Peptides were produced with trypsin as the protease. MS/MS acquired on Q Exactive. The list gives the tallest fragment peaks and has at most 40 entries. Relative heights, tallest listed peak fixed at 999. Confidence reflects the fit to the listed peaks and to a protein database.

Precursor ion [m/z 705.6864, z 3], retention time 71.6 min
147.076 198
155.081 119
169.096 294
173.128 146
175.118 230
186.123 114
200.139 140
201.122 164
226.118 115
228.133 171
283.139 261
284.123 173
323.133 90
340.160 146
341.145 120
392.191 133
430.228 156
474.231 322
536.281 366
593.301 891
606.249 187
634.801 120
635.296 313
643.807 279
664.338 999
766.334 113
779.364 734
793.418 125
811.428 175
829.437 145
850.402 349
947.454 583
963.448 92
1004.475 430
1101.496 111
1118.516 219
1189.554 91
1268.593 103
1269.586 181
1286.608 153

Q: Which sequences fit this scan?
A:
1) LSTGATGLGAPANGPADAGPYTR (very strong, 99%)

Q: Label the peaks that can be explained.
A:
- 175.118: y1
- 536.281: y4
- 593.301: y5
- 664.338: y6
- 779.364: y7
- 850.402: y8
- 947.454: y9
- 474.231: y9++
- 1004.475: y10
- 1118.516: y11
- 1189.554: y12
- 1286.608: y13
- 643.807: y13++
- 201.122: b2
- 430.228: b5
- 829.437: b10
- 1101.496: y11-NH3
- 1268.593: y13-H2O
- 1269.586: y13-NH3
- 634.801: y13-H2O++
- 635.296: y13-NH3++
- 811.428: b10-H2O
- 173.128: a2
- 155.081: int GP
- 169.096: int AP
- 226.118: int GAP
- 228.133: int GLG
- 283.139: int PAN
- 284.123: int PAD
- 340.160: int PANG
- 341.145: int GPAD

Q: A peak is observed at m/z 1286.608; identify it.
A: m/z 1286.608 corresponds to y13, i.e. the last 13 residues (PANGPADAGPYTR), charge 1+.

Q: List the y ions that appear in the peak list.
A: y1, y4, y5, y6, y7, y8, y9, y10, y11, y12 and y13.